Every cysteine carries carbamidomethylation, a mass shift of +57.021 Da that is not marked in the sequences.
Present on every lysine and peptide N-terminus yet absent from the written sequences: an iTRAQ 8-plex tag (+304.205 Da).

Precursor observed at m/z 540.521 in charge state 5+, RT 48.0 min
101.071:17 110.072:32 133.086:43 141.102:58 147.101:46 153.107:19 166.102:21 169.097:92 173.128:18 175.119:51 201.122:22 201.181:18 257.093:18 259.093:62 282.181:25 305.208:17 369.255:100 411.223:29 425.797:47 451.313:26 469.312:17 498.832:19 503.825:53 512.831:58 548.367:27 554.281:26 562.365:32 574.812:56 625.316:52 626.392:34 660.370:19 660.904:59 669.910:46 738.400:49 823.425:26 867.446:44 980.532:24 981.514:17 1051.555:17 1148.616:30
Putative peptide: KISSVQSIVPALEIANQHR (high, 99%)
Formula: C105[13C]14H204N34[15N]2O34
Backbone bonds with an ion: 15 of 18
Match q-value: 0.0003
Protein: 60 kDa heat shock protein, mitochondrial (hsp60, E7D7N6)
Position in protein: 250-268
Neutral mass: 2697.569 Da
Labelled peaks:
  101.071 immonium Q
  110.072 immonium H
  141.102 PA-28 internal
  169.097 PA internal
  173.128 IS-28 internal
  175.119 y_1
  201.122 IS internal
  282.181 PAL internal
  369.255 b_1^2+
  411.223 PALE internal
  425.797 b_2^2+
  469.312 b_3^2+
  503.825 b_4-18^2+
  512.831 b_4^2+
  554.281 y_4
  562.365 b_5^2+
  574.812 y_10^2+
  625.316 y_5
  626.392 b_6^2+
  660.904 b_7-18^2+
  669.910 b_7^2+
  738.400 y_6
  867.446 y_7
  980.532 y_8
  1051.555 y_9
  1148.616 y_10

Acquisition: Proteolytic enzyme: trypsin. Instrument for these spectra: Q Exactive.